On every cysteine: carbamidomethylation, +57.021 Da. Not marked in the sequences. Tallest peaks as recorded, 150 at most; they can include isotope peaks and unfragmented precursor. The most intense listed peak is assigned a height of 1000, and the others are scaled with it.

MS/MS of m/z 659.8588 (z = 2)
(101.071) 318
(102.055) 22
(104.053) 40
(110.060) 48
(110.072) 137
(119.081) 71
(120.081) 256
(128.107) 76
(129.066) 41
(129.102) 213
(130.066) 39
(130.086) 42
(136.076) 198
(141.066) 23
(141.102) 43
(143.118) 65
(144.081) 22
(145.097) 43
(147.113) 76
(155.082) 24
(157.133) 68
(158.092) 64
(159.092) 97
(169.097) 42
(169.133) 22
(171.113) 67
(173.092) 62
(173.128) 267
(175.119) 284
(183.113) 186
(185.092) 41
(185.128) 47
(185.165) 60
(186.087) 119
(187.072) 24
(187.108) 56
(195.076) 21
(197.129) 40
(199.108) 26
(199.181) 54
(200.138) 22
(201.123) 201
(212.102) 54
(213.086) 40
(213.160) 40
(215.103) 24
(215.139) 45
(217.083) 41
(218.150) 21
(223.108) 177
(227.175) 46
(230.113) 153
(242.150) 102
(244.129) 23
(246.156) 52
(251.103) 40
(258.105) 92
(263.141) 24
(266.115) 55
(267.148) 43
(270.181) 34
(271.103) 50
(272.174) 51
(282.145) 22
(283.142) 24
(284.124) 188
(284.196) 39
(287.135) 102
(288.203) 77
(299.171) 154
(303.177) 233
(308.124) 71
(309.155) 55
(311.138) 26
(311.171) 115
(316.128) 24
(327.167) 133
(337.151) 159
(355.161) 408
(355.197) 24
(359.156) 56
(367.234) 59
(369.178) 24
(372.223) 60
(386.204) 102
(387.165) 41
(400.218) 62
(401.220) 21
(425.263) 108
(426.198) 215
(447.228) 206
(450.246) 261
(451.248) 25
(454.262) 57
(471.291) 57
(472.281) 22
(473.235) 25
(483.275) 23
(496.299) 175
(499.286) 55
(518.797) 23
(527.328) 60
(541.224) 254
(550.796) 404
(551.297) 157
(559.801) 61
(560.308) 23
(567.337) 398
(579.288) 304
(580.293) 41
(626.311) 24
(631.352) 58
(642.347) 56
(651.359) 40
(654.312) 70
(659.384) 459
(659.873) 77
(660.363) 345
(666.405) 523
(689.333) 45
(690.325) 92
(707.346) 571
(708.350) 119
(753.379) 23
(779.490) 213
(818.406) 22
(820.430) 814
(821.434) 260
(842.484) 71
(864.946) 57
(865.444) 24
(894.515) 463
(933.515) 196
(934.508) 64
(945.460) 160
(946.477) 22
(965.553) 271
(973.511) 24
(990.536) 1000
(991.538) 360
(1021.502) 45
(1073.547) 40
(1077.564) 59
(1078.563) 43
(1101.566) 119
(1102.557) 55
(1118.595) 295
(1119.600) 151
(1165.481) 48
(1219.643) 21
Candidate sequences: {"VTQGLLQEFGAR": "99%"}
Elemental formula: C58H95N17O18
Theoretical neutral mass: 1317.7041 Da
Explained intensity: 49%
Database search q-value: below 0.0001
Neutral mass: 1317.703 Da
Order not fixed by the main ion series: none
Fragment annotation: y9 (990.536) | y7 (820.430) | y6 (707.346) | y10-H2O++ (550.796) | y9 isotope (991.538) | imm. Q (101.071) | y5 (579.288) | y10 (1118.595) | y1 (175.119) | a2 (173.128) | y4 (450.246) | y7 isotope (821.434) | imm. F (120.081) | y3 (303.177) | b2 (201.123) | y8 (933.515) | b2-H2O (183.113) | y10-H2O++ isotope (551.297) | internal QGL (299.171) | internal TQ (230.113) | y10 isotope (1119.600) | internal QG (186.087) | y6 isotope (708.350) | y10-NH3 (1101.566) | b3-H2O (311.171) | b4 (386.204) | internal TQG (287.135) | internal LQ (242.150) | y6-NH3 (690.325) | internal GL (171.113) | internal GL-CO (143.118) | y1-NH3 (158.092) | internal TQGL (400.218) | y10++ (559.801) | a5 (471.291) | b5 (499.286) | internal LL-CO (199.181) | internal TQ-H2O (212.102) | y2 (246.156) | internal LL (227.175) | y6-H2O (689.333) | y5 isotope (580.293) | internal GA (129.066) | internal GLL (284.196) | y4 isotope (451.248) | b4-NH3 (369.178) | y9-NH3 (973.511) | y10++ isotope (560.308) | imm. E (102.055) | internal TQGL isotope (401.220) | y11 (1219.643)

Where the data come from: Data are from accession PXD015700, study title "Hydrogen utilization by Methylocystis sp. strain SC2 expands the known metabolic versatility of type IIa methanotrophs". The sample derives from Methylocystis hydrogenophila. The sample: strain: SC2; material: cells. The proteins underwent trypsin digestion. The instrument in this experiment was Q Exactive.